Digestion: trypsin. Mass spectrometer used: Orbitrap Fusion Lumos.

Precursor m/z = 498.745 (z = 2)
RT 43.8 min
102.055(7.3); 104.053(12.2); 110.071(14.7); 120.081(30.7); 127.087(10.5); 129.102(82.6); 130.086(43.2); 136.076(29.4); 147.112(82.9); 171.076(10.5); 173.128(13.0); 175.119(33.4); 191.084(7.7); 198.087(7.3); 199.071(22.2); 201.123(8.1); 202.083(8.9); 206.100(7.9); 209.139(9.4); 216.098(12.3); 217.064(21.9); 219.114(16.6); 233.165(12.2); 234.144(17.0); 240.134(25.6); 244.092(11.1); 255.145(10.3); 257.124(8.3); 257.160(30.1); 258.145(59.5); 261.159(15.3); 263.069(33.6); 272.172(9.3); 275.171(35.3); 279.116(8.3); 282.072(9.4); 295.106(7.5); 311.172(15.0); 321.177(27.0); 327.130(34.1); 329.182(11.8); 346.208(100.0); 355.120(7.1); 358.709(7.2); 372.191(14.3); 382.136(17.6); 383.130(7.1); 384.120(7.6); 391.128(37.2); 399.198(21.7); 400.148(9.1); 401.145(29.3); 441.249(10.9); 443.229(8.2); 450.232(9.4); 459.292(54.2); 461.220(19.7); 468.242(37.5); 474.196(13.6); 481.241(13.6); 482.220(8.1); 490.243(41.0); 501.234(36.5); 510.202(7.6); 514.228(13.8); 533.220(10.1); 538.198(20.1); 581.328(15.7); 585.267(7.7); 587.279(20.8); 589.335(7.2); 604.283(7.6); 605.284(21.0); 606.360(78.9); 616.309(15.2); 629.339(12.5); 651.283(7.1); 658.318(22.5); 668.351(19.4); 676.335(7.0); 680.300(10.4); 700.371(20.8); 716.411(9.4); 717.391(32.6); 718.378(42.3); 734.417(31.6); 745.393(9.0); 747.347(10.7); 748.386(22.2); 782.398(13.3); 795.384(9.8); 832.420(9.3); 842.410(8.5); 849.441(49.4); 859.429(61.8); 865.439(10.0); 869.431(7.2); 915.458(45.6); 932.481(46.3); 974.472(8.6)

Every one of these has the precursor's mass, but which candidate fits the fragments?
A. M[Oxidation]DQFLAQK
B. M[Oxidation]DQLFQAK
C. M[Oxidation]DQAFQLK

(A)
Compare the matched b and y ions: 11 for A, 8 for B and 6 for C.

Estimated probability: 0.99
Fragment assignments:
346.208,y3
147.112,y1
129.102,y1-H2O
606.360,y5
258.145,y2-NH3
459.292,y4
849.441,y7
130.086,y1-NH3
391.128,b3
275.171,y2
327.130,b3-CH4SO
263.069,b2
717.391,y6-NH3
734.417,y6
120.081,imm. F
257.160,y2-H2O
658.318,b6-CH4SO
199.071,b2-CH4SO
587.279,b5-CH4SO
538.198,b4
474.196,b4-CH4SO
104.053,imm. M
329.182,y3-NH3
832.420,y7-NH3
510.202,a4
589.335,y5-NH3
651.283,b5